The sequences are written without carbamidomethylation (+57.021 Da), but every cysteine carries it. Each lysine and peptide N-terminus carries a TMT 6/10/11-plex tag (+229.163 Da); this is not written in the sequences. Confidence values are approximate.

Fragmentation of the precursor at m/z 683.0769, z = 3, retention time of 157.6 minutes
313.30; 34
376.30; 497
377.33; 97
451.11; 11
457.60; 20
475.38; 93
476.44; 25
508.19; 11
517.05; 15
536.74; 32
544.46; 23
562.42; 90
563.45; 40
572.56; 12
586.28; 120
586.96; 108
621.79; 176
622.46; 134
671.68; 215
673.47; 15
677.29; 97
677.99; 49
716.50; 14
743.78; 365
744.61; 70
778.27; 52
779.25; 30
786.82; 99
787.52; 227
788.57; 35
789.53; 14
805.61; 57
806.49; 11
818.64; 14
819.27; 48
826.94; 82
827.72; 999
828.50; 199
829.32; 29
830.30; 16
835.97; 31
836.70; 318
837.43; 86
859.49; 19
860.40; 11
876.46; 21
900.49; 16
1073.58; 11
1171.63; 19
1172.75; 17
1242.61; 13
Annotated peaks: 376.30 y1 +K; 475.38 y2 +V; 562.42 y3 +S; 805.61 y5 +NE; 876.46 y6 +A; 536.74 b8^2; 586.28 b9^2 +V; 621.79 b10^2 +A; 743.78 b12^2 +NE; 786.82 b13^2 +S; 836.70 b14^2 +V; 544.46 y3-18; 827.72 b14-18^2; 677.29 precursor-18^3; 377.33 y1+i; 476.44 y2+i; 563.45 y3+i; 806.49 y5+i
Match: IFLIIADGVANESVK
Est. probability: 99%
PTMs: only the fixed ones
Molecular formula: C89[13C]8H161N19[15N]2O26
Calculated monoisotopic mass: 2046.2131 Da
Bonds covered: 6 of 14
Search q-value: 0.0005
Organism: Sparus aurata
Order not shown by the fragments: I1-G8, N11-E12

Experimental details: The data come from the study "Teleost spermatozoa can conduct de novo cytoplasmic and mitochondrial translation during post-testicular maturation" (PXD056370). Derived from Sparus aurata. The study asks whether gilthead seabream spermatozoa synthesise proteins during post-testicular maturation. Germ cells and spermatozoa at successive stages (testicular haploid germ cells, intratesticular, excurrent duct and ejaculated sperm) were compared by TMT quantitative proteomics, complemented by in vitro incubation, motility assays and polysome profiling. Cleavage enzyme: trypsin. Fragmentation | CID. Low-resolution MS/MS; allow 0.5 m/z on fragment masses.